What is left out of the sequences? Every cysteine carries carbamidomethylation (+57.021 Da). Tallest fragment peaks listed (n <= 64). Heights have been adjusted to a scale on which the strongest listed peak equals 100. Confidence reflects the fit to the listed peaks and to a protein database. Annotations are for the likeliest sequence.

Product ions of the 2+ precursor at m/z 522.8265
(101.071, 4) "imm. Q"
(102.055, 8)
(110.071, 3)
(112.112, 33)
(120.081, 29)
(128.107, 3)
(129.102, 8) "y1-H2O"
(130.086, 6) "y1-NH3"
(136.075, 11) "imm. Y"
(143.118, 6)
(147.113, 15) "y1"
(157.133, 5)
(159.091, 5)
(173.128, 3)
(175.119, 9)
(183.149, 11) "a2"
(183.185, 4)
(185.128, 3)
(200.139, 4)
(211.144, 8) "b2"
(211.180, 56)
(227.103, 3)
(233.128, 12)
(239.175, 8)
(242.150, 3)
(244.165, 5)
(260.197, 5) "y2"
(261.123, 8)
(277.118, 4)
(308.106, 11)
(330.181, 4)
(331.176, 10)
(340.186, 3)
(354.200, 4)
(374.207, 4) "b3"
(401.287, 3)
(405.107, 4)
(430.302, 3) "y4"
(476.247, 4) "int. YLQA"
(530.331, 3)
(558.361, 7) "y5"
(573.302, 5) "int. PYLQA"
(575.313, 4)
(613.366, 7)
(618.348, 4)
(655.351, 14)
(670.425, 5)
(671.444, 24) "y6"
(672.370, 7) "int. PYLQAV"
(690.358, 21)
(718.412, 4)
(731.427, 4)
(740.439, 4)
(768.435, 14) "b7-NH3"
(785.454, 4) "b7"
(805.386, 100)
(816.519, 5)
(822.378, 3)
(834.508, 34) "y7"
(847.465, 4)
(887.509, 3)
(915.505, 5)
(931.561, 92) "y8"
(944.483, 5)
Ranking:
1. LPYLQAVIK - confident, 99%
Modifications: none
Chemical formula: C51H85N11O12
Precursor mass error: +0.5 ppm
Explained intensity: 37%
Bond coverage: 7 of 8
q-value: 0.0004
Precursor neutral mass: 1043.638 Da
Residues whose order the peaks leave open: A6-V7

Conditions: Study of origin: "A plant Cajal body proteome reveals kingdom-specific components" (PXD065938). Taxon: Nicotiana benthamiana. Conditions of this sample: material: leaf nuclear fractions and isolated Cajal bodies; extract: fluorescence-activated sorted nuclei and particles, crosslink reversed; method: label-free, Orbitrap Exploris 480, top20 HCD; pooled peak list. Proteins were cut into peptides with trypsin. The peak lists were processed by MaxQuant, which moves fragments of known charge to their 1+ m/z.